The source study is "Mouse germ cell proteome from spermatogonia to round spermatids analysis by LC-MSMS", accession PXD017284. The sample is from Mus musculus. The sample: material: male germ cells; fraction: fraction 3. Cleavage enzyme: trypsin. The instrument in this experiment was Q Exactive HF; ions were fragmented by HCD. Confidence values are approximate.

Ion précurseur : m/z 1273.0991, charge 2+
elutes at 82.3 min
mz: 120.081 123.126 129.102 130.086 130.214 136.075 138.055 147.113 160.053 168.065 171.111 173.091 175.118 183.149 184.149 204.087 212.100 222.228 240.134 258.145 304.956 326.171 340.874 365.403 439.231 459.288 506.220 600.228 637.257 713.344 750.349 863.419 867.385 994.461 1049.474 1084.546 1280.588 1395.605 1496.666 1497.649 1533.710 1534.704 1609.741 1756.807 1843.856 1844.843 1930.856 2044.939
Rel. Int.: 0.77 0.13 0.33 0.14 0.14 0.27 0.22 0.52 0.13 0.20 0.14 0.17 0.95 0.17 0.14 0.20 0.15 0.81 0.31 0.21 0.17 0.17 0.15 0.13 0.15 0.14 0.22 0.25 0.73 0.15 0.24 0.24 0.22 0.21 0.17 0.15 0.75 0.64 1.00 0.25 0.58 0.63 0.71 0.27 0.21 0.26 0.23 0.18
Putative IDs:
#1 GTVTAANSSFLTDGASAMLIMSEDR | confident
Calculated monoisotopic mass: 2544.1836 Da; Error: +0.0 ppm; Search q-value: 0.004; Species: Mus musculus; Termini: one end was not made by the enzyme
Fragment assignments: immonium F at 120.081, internal TA at 173.091, y1+ at 175.118, b3-H2O+ at 240.134, b3+ at 258.145, y4+ at 506.220, y5+ at 637.257, y6+ at 750.349, y7+ at 863.419, y8+ at 994.461, y20-H2O++ at 1049.474, y12+ at 1280.588, y13+ at 1395.605, y14+ at 1496.666, b17-H2O+ at 1533.710, b17-NH3+ at 1534.704, y15+ at 1609.741, y16+ at 1756.807, y17+ at 1843.856, y18+ at 1930.856, y19+ at 2044.939